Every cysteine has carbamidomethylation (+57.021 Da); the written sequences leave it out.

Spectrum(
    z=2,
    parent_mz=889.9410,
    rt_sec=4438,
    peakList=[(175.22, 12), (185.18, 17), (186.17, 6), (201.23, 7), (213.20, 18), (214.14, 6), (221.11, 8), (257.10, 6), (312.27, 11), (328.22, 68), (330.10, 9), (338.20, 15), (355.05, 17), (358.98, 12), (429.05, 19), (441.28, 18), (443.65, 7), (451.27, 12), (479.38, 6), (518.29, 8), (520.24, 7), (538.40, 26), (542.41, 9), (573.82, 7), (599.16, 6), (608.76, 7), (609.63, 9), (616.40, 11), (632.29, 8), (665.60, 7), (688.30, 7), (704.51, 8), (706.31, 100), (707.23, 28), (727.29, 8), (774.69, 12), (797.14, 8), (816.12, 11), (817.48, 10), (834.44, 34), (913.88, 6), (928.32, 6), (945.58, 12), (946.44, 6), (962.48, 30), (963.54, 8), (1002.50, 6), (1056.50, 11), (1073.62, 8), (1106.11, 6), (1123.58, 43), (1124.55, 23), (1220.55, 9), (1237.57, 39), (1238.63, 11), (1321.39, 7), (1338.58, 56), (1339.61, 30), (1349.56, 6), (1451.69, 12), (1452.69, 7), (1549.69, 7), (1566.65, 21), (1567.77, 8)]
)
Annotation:
175.22,y1
338.20,y2
451.27,y3
538.40,y4
706.31,y6
834.44,y7
1123.58,y9
1237.57,y10
1338.58,y11
1451.69,y12
1566.65,y13
213.20,b2
328.22,b3
441.28,b4
542.41,b5
1073.62,b9
520.24,y4-H2O
688.30,y6-H2O
817.48,y7-NH3
1220.55,y10-NH3
1549.69,y13-NH3
928.32,b8-NH3
1056.50,b9-NH3
185.18,a2
945.58,b8 or y8-H2O
707.23,y6 isotope
1124.55,y9 isotope
1238.63,y10 isotope
1339.61,y11 isotope
1452.69,y12 isotope
1567.77,y13 isotope
Peptide matches:
  IVDITNCQ[+0.9840]QPASLYR	very likely
Modified residues: deamidation on Q8; Molecular formula: C76H123N21O26S; Precursor error: +0.3 ppm; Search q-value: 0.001; Protein match: Vitellogenin 3, phosvitinless isoform X1 (vtg3, A0AC58GPD5)

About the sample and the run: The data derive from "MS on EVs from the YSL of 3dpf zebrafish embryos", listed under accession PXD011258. The sample is from Danio rerio. Conditions of this sample: material: extracellular vesicles. The proteins underwent trypsin digestion. MS/MS on LTQ Orbitrap, fragmentation by HCD. Fragments were measured at unit resolution, so match them within 0.5 m/z.